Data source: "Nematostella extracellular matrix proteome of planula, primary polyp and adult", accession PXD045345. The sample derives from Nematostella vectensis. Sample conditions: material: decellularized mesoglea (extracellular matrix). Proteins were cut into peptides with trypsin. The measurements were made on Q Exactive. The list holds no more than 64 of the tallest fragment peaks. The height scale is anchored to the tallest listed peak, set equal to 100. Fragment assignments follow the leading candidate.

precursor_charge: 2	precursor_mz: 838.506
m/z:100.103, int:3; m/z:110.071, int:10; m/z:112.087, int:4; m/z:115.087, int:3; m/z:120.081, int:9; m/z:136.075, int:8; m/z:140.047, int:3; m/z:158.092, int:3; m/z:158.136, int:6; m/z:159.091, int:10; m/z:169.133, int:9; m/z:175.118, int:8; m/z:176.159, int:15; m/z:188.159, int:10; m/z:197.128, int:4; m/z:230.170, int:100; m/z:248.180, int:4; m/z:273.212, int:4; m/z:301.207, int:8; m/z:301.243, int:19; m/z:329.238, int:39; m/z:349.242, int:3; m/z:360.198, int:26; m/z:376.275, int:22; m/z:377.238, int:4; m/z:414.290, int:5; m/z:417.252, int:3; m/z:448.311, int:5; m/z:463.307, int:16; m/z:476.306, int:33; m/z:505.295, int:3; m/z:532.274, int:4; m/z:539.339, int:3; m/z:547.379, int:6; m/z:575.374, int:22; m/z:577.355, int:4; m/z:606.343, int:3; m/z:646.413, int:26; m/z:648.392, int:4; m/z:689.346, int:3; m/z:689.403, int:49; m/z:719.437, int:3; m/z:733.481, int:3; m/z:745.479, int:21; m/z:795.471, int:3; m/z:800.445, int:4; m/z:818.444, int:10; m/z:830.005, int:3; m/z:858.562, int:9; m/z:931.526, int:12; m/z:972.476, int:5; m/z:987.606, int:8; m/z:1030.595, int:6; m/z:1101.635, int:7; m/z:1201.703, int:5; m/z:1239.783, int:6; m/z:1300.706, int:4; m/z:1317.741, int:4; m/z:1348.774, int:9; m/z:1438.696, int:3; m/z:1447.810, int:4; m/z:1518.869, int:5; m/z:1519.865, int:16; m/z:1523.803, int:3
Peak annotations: y1 = 376.275, y2 = 463.307, y4 = 689.403, y5 = 818.444, y6 = 931.526, y7 = 1030.595, y8 = 1101.635, b1 = 329.238, b2 = 476.306, b3 = 575.374, b4 = 646.413, b5 = 745.479, b6 = 858.562, b7 = 987.606, a1 = 301.243, a2 = 448.311, a3 = 547.379, FVAV internal = 417.252, imm(F) = 120.081, whole tag = 230.170
Candidate sequences: {"(+229.16)-VFVAVLEPESK(+229.16)": "99%"}
Share of listed intensity explained: 63%
Bond coverage: 9 of 10
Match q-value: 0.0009
Organism: Nematostella vectensis
Neutral mass: 1674.997 Da
Residues whose order the peaks leave open: P8-E9